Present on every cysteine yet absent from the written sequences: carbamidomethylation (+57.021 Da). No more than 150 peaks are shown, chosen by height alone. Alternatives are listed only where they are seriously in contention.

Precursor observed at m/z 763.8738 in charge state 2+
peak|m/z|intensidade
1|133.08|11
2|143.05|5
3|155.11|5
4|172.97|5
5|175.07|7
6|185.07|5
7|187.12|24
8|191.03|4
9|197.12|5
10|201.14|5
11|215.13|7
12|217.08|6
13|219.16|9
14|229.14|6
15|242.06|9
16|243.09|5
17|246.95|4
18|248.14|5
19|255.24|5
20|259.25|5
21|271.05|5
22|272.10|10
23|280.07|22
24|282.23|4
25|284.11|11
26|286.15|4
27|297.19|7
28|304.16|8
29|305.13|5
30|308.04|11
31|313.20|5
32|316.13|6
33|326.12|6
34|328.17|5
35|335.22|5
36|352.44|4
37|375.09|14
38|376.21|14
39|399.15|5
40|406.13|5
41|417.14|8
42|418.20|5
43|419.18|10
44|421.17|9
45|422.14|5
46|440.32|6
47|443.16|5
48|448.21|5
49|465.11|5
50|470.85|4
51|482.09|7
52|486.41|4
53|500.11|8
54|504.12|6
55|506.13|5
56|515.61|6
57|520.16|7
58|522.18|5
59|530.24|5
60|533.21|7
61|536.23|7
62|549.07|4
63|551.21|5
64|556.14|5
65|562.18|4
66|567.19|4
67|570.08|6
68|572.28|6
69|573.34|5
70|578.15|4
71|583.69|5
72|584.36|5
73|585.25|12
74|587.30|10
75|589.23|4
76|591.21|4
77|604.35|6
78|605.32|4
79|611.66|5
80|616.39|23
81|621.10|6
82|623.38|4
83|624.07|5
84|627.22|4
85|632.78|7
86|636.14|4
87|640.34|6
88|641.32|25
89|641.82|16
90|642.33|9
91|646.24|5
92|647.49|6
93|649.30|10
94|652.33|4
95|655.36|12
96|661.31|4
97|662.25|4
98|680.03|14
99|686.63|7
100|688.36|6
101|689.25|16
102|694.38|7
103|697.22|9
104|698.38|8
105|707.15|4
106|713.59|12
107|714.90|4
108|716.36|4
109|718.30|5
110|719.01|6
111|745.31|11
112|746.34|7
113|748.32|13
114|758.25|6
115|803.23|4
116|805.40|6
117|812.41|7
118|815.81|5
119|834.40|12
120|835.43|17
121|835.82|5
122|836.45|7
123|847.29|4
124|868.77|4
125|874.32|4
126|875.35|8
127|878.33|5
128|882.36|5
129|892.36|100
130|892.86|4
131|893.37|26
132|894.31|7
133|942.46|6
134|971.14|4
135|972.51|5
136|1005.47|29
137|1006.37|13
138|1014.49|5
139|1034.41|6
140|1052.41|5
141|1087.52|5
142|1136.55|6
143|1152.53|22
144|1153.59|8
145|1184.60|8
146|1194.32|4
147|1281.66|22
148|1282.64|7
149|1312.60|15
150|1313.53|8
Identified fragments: 175.07 = y1 +R, 272.10 = y2 +P, 419.18 = y3 +F, 533.21 = y4 +N, 661.31 = y6 +AG, 748.32 = y7 +S, 835.43 = y8 +S, 892.36 = y9 +G, 1005.47 = y10 +I, 1152.53 = y11 +F, 1312.60 = y12 +C, 713.59 = y13²⁺ +I, 215.13 = b2 +TI, 375.09 = b3 +C, 522.18 = b4 +F, 572.28 = y5-H2O, 875.35 = y9-NH3, 197.12 = b2-H2O, 504.12 = b4-H2O, 187.12 = a2, 1006.37 = y10+i, 1153.59 = y11+i, 1313.53 = y12+i
Match: TICFIGSSAGNFPR
Posterior probability: 99%
PTMs: only the fixed ones
Elemental formula: C67H103N19O20S
Monoisotopic mass: 1525.7347 Da
Error: -1.1 ppm
Protein match: Histidine-specific methyltransferase SAM-dependent domain-containing protein (Tery_0089, Q11A79)
Location: 159-172
Neutral mass: 1525.733 Da

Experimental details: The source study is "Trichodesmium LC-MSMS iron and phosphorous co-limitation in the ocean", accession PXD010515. The sample was sourced from Trichodesmium erythraeum IMS101. Recorded for this sample: strain: IMS101. Digestion of the proteins employed trypsin. Instrument for these spectra: Orbitrap Fusion. MS2 resolution: low (0.5 m/z tolerance).